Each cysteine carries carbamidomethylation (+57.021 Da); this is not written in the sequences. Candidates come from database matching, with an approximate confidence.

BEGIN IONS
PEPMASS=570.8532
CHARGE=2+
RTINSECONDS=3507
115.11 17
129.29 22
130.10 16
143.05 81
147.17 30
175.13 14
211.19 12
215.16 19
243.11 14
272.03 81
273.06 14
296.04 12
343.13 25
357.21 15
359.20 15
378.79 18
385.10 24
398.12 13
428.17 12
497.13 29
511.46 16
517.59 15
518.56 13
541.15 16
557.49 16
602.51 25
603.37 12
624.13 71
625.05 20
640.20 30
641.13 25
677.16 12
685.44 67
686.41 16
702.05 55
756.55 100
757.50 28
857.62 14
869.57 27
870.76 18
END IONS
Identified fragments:
- 147.17: y(1) +K
- 359.20: y(3) +VL
- 557.49: y(5) +VV
- 685.44: y(7) +GA
- 343.13: y(7)(2+)
- 756.55: y(8) +A
- 378.79: y(8)(2+)
- 869.57: y(9) +I
- 143.05: b(2) +AA
- 272.03: b(3) +E
- 385.10: b(4) +I
- 243.11: y(2)-NH3
- 115.11: a(2)
- 357.21: a(4)
- 428.17: a(5)
- 686.41: y(7) isotope
- 757.50: y(8) isotope
- 870.76: y(9) isotope
Candidate sequences:
* AAEIAGAVVVLK, probability 99%
PTMs: none
Chemical formula: C52H93N13O15
Theoretical neutral mass: 1139.6914 Da
Error: +0.4 ppm
Matched intensity: 56%
Backbone bonds with an ion: 7 of 11
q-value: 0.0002
Source protein: Bifunctional NAD(P)H-hydrate repair enzyme (nnrE, A0AAX3WP31)
Position in protein: 408-419
Organism: Methylorubrum extorquens
Measured neutral mass: 1139.692 Da
Residues whose order the peaks leave open: G6-A7, V10-L11

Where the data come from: Derived from Methylorubrum extorquens PA1. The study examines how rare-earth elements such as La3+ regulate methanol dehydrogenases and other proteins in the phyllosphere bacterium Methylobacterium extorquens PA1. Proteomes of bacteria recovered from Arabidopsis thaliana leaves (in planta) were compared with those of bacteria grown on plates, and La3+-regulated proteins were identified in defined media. Sample details: strain: PA1; material: bacterial cells. Cleaved with trypsin. Instrument and fragmentation method: Orbitrap Fusion, HCD. Fragment tolerance: 0.5 m/z.